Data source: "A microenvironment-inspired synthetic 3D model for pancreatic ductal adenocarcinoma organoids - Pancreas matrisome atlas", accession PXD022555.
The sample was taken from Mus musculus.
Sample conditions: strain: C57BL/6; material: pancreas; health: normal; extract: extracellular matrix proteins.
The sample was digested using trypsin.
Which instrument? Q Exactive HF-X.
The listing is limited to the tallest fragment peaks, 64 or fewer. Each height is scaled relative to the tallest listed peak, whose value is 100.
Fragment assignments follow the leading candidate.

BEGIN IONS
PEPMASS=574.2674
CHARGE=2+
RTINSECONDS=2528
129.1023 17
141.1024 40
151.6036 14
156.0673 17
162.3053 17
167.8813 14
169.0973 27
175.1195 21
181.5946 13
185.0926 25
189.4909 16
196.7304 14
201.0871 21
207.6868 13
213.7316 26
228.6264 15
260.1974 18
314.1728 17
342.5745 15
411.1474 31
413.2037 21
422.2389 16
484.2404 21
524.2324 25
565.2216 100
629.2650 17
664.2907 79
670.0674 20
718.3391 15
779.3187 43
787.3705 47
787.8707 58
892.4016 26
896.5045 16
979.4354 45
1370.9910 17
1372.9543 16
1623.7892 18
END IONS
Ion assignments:
y1+: 175.1195
y3+: 411.1474
y5+: 565.2216
y6+: 664.2907
y7+: 779.3187
y8+: 892.4016
y9+: 979.4354
b2+: 169.0973
b5+: 484.2404
a2+: 141.1024
internal-PS: 185.0926
internal-PSLD: 413.2037
Leading candidate: APSLDVPGC[Methylthio]SR
How sure: firm
Modified residues: methylthio (MMTS) blocking on C9; Elemental formula: C46H78N14O16S2; Calculated monoisotopic mass: 1146.5162 Da; Precursor mass error: +3.6 ppm; Cleavages seen: 7 of 10; Source protein: Laminin subunit beta-2 (Lamb2, Q61292); Position in protein: 37-47; Taxon: Mus musculus; Precursor neutral mass: 1146.520 Da; Termini: one end was not made by the enzyme